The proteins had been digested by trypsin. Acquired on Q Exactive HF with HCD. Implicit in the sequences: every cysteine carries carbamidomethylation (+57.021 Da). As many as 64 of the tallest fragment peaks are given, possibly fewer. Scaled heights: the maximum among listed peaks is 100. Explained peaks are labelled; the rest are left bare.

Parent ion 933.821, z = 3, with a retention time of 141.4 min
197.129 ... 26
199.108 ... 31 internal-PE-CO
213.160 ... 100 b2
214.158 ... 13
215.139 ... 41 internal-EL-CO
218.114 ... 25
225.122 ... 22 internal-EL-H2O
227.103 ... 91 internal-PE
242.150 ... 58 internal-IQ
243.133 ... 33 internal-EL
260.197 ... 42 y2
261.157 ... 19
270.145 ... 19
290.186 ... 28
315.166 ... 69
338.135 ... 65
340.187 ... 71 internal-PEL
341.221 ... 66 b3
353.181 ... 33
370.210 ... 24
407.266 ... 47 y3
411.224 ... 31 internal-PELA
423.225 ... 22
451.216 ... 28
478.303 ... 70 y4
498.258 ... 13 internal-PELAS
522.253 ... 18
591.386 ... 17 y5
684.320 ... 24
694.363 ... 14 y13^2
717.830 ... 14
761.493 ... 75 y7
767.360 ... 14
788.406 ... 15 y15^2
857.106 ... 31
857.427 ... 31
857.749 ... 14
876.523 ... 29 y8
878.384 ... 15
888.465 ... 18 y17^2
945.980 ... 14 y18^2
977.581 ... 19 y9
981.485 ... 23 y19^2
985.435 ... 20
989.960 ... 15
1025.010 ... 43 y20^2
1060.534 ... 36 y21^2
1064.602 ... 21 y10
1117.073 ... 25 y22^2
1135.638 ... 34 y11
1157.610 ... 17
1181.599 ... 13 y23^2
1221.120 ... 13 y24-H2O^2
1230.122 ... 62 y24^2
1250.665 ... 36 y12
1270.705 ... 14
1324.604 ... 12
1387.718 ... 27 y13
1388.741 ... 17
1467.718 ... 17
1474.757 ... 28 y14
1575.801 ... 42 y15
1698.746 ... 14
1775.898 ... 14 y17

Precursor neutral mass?
The value is 2798.441 Da, the product of (m/z − 1.00728) and 3.

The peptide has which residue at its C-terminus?
Lysine, symbol K.

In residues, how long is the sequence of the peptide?
A total of 27 residues.

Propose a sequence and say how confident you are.
1) VIQPELASADTVTSHDASTN(deam)GLIAFIK - 99%